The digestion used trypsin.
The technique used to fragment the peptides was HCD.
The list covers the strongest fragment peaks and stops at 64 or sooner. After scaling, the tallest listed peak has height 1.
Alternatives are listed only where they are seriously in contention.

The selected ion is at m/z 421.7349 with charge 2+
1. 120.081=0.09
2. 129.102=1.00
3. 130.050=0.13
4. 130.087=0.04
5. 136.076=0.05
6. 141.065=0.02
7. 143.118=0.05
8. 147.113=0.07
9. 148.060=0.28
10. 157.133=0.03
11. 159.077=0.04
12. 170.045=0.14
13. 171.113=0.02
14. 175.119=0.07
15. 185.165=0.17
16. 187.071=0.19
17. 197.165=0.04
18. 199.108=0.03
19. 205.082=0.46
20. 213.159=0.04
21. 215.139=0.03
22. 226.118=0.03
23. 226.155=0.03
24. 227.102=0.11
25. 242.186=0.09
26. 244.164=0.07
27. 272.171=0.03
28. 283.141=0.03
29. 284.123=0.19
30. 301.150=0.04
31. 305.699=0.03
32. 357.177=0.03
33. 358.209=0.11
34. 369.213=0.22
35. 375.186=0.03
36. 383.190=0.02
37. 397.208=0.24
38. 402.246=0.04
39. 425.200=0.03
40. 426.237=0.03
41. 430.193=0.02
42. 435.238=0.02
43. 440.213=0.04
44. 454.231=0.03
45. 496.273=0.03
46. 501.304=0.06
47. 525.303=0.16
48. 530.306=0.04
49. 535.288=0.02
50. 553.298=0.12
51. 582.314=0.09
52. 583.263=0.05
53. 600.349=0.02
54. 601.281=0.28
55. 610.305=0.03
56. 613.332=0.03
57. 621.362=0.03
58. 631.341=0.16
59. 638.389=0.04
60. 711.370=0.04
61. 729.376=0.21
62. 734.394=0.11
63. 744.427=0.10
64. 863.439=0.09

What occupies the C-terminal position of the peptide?
That is glutamate (E).

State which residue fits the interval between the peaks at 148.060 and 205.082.
They sit 57.022 apart, and that matches glycine (G) (residue mass 57.021).

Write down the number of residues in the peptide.
A total of 8 residues.

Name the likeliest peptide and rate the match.
IKPEGIGE, near certain

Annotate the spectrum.
148.06	y(1)
205.08	y(2)
375.19	y(4)
601.28	y(6)
729.38	y(7)
242.19	b(2)
525.30	b(5)
638.39	b(6)
130.05	y(1)-H2O
187.07	y(2)-H2O
357.18	y(4)-H2O
711.37	y(7)-H2O
621.36	b(6)-NH3
284.12	internal PEG
397.21	internal PEGI
454.23	internal PEGIG

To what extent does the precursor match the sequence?
m/z calculated: 421.7345. Resulting error: +0.8 ppm.

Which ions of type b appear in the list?
b2, b5 and b6.

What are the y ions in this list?
y1, y2, y4, y6 and y7.

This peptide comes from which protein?
aldehyde dehydrogenase (NAD(+)) (ALDH7A1, A0A2B4RR49), residues 142 to 149.